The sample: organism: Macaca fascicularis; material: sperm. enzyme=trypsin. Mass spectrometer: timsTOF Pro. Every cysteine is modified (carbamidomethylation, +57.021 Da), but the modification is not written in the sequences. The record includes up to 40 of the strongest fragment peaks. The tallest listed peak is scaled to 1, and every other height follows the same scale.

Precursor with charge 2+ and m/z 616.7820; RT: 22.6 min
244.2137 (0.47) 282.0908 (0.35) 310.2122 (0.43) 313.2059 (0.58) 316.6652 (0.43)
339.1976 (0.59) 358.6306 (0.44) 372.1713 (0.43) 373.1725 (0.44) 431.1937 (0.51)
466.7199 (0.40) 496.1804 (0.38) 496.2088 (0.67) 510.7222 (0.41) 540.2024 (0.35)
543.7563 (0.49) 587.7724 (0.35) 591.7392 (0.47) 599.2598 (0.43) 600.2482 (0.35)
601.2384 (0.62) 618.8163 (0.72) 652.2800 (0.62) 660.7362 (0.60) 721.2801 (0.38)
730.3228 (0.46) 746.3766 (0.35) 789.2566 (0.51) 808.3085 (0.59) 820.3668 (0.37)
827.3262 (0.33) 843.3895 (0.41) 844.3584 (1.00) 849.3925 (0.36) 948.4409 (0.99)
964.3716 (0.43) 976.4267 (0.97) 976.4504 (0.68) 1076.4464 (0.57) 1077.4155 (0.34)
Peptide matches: unassigned
Neutral mass: 1231.549 Da